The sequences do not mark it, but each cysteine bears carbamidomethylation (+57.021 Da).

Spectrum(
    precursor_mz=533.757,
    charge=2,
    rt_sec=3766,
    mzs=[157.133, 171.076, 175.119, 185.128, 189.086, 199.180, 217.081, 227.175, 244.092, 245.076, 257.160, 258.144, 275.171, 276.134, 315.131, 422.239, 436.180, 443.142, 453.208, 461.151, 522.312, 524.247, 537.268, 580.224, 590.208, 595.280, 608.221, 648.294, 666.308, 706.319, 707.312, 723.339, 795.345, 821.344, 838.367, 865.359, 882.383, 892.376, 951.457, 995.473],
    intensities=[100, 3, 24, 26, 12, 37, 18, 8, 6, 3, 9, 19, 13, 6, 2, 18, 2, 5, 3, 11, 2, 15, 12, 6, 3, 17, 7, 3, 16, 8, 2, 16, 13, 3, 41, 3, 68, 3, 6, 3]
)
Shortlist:
* ALSEEDFQK 99%
Mods: none | Elemental formula: C46H71N11O18 | Cleavages seen: 7 of 8 | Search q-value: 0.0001 | Protein: Haem-oxygenase-associated N-terminal helices domain-containing protein (PA3518, Q9HY91) | Organism: Pseudomonas aeruginosa | Measured neutral mass: 1065.499 Da
Annotated peaks:
mz,ion
157.133,a2
882.383,y7
185.128,b2
258.144,y2-17
422.239,y3
217.081,int(SE)
666.308,y5
795.345,y6
275.171,y2
189.086,int(SE-28)
537.268,y4
461.151,int(SEED)
257.160,y2-18
276.134,int(FQ)
865.359,y7-17
245.076,int(ED)
995.473,y8
648.294,y5-18
Probable second peptide in the scan: LLDQAAYDR, charge 2, m/z 532.77; its peaks: y1 175.119, b2 227.175, y3 453.208, y4 524.247, y5 595.280, y6 723.339, y7 838.367, y8 951.457

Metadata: Sample: Pseudomonas aeruginosa PAO1. Conditions of this sample: material: cells; medium: M9 minimal medium; time: 16 h (mid-log phase). Protease used: trypsin. Acquisition instrument: Q Exactive.